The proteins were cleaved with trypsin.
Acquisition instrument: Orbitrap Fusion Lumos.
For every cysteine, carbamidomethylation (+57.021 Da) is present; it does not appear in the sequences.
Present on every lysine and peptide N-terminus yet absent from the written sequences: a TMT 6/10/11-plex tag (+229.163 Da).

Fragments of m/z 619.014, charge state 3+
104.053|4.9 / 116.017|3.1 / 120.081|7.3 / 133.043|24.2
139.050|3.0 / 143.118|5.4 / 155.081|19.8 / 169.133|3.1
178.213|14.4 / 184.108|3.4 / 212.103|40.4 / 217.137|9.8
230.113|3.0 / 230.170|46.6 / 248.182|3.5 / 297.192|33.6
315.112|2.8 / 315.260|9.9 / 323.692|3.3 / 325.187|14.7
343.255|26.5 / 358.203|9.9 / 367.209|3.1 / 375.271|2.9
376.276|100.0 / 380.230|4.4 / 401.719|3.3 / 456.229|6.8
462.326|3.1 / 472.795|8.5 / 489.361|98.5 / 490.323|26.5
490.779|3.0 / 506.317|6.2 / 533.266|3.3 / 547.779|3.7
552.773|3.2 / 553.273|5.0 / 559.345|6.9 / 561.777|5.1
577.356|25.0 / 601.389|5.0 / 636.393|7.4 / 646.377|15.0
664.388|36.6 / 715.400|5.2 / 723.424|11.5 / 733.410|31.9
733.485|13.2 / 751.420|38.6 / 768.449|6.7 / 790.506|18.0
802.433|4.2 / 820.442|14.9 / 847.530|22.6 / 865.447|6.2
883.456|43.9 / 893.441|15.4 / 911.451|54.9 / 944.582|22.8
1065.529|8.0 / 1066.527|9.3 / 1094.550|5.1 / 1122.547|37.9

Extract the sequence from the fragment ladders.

Since the precursor at m/z 619.014 has charge 3+, its neutral mass is 1854.020 Da.

From the C-terminus, the y series, with water plus one proton (19.018) as its origin:
y1 376.276: +357.258 = K(+229.16)
y2 489.361: +113.085 = L/I
y4 733.485: +244.124 = a gap that fits F + P, or L/I + M (order open)
y5 790.506: +57.021 = G
y6 847.530: +57.024 = G
y7 944.582: +97.052 = P
End of the y ladder to MH+: 910.45 = a stretch that the mass alone does not identify

From the N-terminus, the b series, with one proton (1.007) as its origin:
b1 343.255: +342.248 = L/I with the terminal +229.16
b2 490.323: +147.068 = F
b3 577.356: +87.033 = S
b4 664.388: +87.032 = S
b5 751.420: +87.032 = S
b6 911.451: +160.031 = C(+57.02)
b8 1065.529: +154.078 = a gap that fits G + P (order open)
b9 1122.547: +57.018 = G

What the steps support is LFSSSCPGG<gap 244.124>LK; they leave the rest open. L = Leu or Ile.

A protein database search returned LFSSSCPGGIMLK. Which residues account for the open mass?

The gap of 244.124 is IM, calculated 244.125.
Peptide mass: 1854.015 Da (calculated).

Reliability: very strong, 99%
Peak assignments: y1 (376.276), y2 (489.361), y4 (733.485), y5 (790.506), y6 (847.530), y7 (944.582), y7²⁺ (472.795), b1 (343.255), b2 (490.323), b3 (577.356), b4 (664.388), b5 (751.420), b6 (911.451), b8 (1065.529), b9 (1122.547), b3-H2O (559.345), b4-H2O (646.377), b5-H2O (733.410), b6-H2O (893.441), a1 (315.260), a2 (462.326), a4 (636.393), a5 (723.424), a6 (883.456), a9 (1094.550), int PG (155.081), int PGG (212.103), int CPG (315.112), int PGGI (325.187), int PGGIM (456.229), immonium M (104.053), immonium F (120.081), immonium C(cam) (133.043), tag ion (230.170), b8 isotope (1066.527)